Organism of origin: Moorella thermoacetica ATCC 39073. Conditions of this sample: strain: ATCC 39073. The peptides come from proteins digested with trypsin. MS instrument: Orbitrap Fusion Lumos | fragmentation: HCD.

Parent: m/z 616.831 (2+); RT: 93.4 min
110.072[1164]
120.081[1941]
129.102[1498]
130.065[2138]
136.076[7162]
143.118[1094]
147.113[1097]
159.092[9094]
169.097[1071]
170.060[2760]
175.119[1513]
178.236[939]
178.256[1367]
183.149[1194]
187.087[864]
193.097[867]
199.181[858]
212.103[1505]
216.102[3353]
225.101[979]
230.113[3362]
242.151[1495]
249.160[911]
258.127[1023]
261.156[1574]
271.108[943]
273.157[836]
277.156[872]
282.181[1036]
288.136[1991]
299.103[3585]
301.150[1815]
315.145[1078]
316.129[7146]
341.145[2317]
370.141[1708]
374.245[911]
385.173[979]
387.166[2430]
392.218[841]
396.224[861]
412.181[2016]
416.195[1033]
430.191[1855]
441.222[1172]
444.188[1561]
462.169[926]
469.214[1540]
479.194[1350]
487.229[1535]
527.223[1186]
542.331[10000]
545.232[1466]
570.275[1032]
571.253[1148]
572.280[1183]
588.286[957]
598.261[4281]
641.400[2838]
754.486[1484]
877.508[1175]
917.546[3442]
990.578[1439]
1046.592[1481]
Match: WEYIVPALNK
Certainty: 90%
Calculated monoisotopic mass: 1231.6601 Da | Explained intensity: 42% | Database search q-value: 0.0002 | Observed mass: 1231.647 Da | Peptide ends: one end was not made by the enzyme
Fragment annotation: y1 = 147.113 | y2 = 261.156 | y3 = 374.245 | y5 = 542.331 | y6 = 641.400 | y7 = 754.486 | y8 = 917.546 | y9 = 1046.592 | b2 = 316.129 | b3 = 479.194 | y1-H2O = 129.102 | a2 = 288.136 | internal-PAL = 282.181 | internal-PALN = 396.224 | imm. Y = 136.076 | imm. W = 159.092